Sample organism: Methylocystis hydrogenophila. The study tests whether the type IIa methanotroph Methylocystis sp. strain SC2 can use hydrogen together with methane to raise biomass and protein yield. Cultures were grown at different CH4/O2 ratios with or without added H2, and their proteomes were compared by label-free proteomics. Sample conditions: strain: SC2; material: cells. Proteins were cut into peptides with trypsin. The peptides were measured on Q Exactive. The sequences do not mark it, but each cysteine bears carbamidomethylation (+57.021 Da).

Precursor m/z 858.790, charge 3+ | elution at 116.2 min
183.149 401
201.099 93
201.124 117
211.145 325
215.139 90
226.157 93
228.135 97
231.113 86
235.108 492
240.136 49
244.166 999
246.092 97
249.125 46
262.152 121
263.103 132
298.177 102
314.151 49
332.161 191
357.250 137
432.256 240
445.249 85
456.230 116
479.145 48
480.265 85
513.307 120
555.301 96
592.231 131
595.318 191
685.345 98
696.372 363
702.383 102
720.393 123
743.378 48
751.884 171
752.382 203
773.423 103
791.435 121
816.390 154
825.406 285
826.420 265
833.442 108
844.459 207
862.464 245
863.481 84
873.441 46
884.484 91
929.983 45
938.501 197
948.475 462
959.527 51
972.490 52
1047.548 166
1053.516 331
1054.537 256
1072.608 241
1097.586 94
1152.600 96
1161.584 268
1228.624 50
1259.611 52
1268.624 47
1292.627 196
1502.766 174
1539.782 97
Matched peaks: 244.17: y2; 357.25: y3; 833.44: y7; 948.48: y8; 1047.55: y9; 1161.58: y10; 1292.63: y11; 1502.77: y13; 751.88: y13++; 249.13: b2; 720.39: b7; 791.44: b8; 862.46: b9; 959.53: b10; 1072.61: b11; 226.16: y2-H2O; 1097.59: y10-CH4SO; 1228.62: y11-CH4SO; 743.38: y13-NH3++; 231.11: b2-H2O; 332.16: b3-H2O; 445.25: b4-H2O; 702.38: b7-H2O; 773.42: b8-H2O; 844.46: b9-H2O; 183.15: internal PL-CO; 211.15: internal PL; 215.14: internal TL; 228.14: internal GVA; 240.14: internal AAP; 246.09: internal MN; 456.23: internal PIMN; 479.15: internal DTDM(+15.99); 555.30: internal PIMNV; 752.38: y13++ isotope
Match: FTTLTGVAAPLPIMNVDTDM(+15.99)IIPK, 99%
Mods: oxidation on M20; Share of listed intensity explained: 58%; Protein: 3-isopropylmalate dehydratase small subunit (leuD, A0ABX6EJY0); Position in protein: 4-27; Observed mass: 2573.348 Da; Stretches of unproven order: F1-T2, T3-V7, P12-I13, T18-I21, P23-K24